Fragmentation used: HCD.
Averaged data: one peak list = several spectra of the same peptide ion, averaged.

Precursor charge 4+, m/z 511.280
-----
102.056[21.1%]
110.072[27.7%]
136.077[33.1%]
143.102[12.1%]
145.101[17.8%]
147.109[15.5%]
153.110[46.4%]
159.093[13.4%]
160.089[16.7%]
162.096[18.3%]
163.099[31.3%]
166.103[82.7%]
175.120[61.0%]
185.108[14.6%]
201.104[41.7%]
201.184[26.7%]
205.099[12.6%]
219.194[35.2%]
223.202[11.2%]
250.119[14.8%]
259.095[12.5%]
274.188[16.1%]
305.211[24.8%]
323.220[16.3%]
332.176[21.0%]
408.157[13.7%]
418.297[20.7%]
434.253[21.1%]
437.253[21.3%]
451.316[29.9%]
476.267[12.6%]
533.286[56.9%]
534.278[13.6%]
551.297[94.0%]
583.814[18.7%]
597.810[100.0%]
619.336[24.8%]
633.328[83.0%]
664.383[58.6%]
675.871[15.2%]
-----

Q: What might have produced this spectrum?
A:
1) [iTRAQ8plex]-IGGDRFDEAIINYVR, near certain

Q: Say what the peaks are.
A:
  102.056 Imm-E
  136.077 Imm-Y
  175.120 y_1
  274.188 y_2
  305.211 intact tag
  418.297 b_1
  437.253 y_3
  533.286 b_7²⁺
  551.297 y_4
  597.810 b_8²⁺
  633.328 b_9²⁺
  664.383 y_5

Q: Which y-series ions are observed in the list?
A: y1, y2, y3, y4 and y5.

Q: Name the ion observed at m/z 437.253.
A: m/z 437.253, ion y_3, the last 3 residues (YVR), charge 1+.